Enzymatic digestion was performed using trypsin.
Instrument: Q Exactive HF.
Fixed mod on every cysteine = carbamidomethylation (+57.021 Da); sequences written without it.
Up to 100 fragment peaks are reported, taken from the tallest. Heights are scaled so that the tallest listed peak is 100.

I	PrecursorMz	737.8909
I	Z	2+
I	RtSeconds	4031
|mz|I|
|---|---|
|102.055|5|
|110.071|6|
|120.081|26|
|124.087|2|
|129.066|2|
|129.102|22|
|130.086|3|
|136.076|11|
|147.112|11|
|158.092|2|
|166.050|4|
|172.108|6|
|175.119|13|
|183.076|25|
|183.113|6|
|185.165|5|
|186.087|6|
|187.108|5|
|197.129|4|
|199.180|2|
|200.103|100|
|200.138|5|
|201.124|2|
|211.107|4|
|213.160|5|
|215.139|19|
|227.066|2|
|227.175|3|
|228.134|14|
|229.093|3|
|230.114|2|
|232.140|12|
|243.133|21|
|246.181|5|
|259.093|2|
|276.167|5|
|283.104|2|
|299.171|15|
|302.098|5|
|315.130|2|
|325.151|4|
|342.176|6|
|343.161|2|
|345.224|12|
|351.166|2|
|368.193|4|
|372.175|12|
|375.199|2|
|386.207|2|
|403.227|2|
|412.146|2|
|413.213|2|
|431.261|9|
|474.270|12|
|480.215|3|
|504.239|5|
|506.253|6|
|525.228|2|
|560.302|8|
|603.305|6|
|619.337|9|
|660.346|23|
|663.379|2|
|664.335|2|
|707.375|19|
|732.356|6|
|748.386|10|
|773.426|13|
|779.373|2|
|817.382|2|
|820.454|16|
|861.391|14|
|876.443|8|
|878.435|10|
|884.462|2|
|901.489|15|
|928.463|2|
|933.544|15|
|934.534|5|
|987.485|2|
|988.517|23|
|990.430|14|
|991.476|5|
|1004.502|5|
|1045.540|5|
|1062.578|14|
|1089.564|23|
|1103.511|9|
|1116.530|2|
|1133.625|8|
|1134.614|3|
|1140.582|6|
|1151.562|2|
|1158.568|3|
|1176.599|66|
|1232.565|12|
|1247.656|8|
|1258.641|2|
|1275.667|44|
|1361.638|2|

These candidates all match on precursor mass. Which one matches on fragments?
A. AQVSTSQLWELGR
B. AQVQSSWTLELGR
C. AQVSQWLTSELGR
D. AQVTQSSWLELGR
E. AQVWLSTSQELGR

A
Compare the matched b and y ions: 14 for A, 8 for B, 10 for C, 9 for D and 8 for E.

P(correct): 0.90
Interpreted peaks: {"imm. E": 102.055, "y1-NH3": 158.092, "a2": 172.108, "y1": 175.119, "b2-NH3": 183.076, "int VS": 187.108, "b2": 200.103, "int EL-CO": 215.139, "y2": 232.140, "int EL": 243.133, "b3": 299.171, "y3": 345.224, "b4-H2O": 368.193, "b4": 386.207, "y4": 474.270, "y5": 660.346, "y6": 773.426, "y7-NH3": 884.462, "y7": 901.489, "y8": 988.517, "y9": 1089.564, "y10": 1176.599, "y11-NH3": 1258.641, "y11": 1275.667}
Likely interfering peptide: LNNAELLFEGQVK [z=2] - y1 147.112, b2 228.134, y2 246.181, b3 342.176, b4 413.213, y4 431.261, y5 560.302, y6 707.375, y7 820.454, y8 933.544, y9 1062.578, y10 1133.625, y11 1247.656